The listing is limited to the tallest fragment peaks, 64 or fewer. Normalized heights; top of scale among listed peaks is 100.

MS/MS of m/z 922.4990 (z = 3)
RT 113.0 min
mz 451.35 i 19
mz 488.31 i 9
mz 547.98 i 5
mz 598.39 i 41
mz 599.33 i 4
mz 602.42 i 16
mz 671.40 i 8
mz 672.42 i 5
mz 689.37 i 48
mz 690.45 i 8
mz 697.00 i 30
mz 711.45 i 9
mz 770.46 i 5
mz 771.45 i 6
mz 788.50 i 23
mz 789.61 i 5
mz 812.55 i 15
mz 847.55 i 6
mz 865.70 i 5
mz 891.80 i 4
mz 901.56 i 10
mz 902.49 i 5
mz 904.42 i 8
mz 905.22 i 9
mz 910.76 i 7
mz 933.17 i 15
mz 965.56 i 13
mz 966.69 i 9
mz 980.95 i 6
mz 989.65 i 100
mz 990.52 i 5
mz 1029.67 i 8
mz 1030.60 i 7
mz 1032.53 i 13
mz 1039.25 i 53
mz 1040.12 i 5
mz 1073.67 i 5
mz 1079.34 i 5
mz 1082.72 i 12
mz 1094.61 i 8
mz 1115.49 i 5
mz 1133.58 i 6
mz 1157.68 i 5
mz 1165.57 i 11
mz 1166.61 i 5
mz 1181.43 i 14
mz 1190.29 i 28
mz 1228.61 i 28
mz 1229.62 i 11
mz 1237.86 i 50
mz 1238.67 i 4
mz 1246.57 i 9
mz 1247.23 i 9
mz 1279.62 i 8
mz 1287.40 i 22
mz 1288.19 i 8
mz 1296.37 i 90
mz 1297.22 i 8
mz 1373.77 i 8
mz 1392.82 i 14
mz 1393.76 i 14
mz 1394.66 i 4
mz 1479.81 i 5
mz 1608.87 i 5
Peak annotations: y8²⁺ (451.35); y4 (488.31); y5 (602.42); y6-H2O (671.40); y6 (689.37); y6+i (690.45); b9²⁺ (697.00); y7-H2O (770.46); y7-NH3 (771.45); y7 (788.50); y7+i (789.61); y8 (901.56); y8+i (902.49); b13²⁺ (933.17); b5 (965.56); b5+i (966.69); b14²⁺ (989.65); y9 (1029.67); b15²⁺ (1039.25); b16-H2O²⁺ (1073.67); b16²⁺ (1082.72); b6 (1094.61); y10 (1157.68); b7 (1165.57); b7+i (1166.61); y20²⁺ or b18-H2O²⁺ (1181.43); b18²⁺ (1190.29); b19-H2O²⁺ (1237.86); b19²⁺ (1246.57); b8 (1279.62); b20-H2O²⁺ (1287.40); b20²⁺ (1296.37); y12 (1373.77); b9 (1392.82); b9+i (1393.76); b10 (1479.81); b11 (1608.87)
Candidates, best first:
#1 (+304.21)-VFDWIEANLSEQQIVSNTLVR, probability 99%
Modified residues: a TMTpro tag on the N-terminus
Monoisotopic mass: 2764.4720 Da
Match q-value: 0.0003
Protein match: Eukaryotic translation initiation factor 4 gamma 1 (EIF4G1, Q04637)
Taxon: Homo sapiens
Residues the ladder does not order: V1-I5

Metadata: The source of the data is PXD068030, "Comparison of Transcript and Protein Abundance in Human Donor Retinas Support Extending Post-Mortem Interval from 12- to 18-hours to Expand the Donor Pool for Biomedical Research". The material is from Homo sapiens. The peptides come from proteins digested with trypsin. MS2 spectra: CID, acquired on Orbitrap Eclipse. Expect fragment mass errors of up to 0.5 m/z.